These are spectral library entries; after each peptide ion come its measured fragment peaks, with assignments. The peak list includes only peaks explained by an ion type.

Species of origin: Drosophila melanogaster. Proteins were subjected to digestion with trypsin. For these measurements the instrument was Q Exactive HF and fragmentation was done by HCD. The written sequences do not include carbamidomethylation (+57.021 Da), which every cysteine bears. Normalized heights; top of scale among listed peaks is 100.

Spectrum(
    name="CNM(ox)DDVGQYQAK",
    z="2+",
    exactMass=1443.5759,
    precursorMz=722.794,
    mzs=np.array([101.071, 129.103, 130.086, 133.043, 136.076, 147.113, 186.087, 200.139, 218.150, 258.054, 263.069, 275.080, 292.130, 328.197, 329.181, 346.208, 358.118, 378.093, 405.088, 422.116, 492.242, 509.271, 520.116, 537.143, 620.303, 634.159, 635.142, 637.328, 652.171, 677.324, 694.352, 713.792, 734.217, 793.421, 908.444, 936.317, 1023.478, 1106.516, 1170.511]),
    intensities=np.array([4, 23, 13, 33, 15, 23, 8, 7, 36, 27, 7, 40, 12, 14, 17, 23, 14, 13, 13, 15, 6, 39, 10, 3, 3, 4, 17, 10, 11, 9, 100, 3, 3, 36, 31, 3, 39, 19, 16]),
    label=["immonium Q", "y1-H2O", "y1-NH3", "a1", "immonium Y", "y1", "internal GQ", "y2-H2O", "y2", "b2-NH3", "internal M(ox)D", "b2", "internal QY", "y3-H2O", "y3-NH3", "y3", "b3-CH4SO", "internal M(ox)DD", "b3-NH3", "b3", "y4-NH3", "y4", "b4-NH3", "b4", "y5-NH3", "b5-H2O", "b5-NH3", "y5", "b5", "y6-NH3", "y6", "precursor-H2O²⁺", "b6-NH3", "y7", "y8", "b8", "y9", "y10-CH4SO", "y10"]
)
ID confidence: firm

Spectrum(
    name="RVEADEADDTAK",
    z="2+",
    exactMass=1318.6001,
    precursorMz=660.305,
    mzs=np.array([129.103, 130.087, 147.113, 200.140, 201.123, 218.150, 301.186, 302.098, 319.198, 415.179, 434.224, 571.285, 651.306, 651.799, 700.321, 771.371, 886.396, 1001.417, 1084.459, 1102.469, 1145.512, 1173.497]),
    intensities=np.array([61, 29, 66, 8, 25, 27, 14, 10, 100, 17, 19, 21, 10, 13, 20, 13, 32, 41, 5, 11, 10, 15]),
    label=["y1-H2O", "y1-NH3", "y1", "y2-H2O", "y2-NH3", "y2", "y3-H2O", "internal ADD", "y3", "internal VEAD", "y4", "b5", "precursor-H2O²⁺", "precursor-NH3²⁺", "b6", "b7", "b8", "b9", "b10-H2O", "b10", "a11", "b11"]
)
ID confidence: firm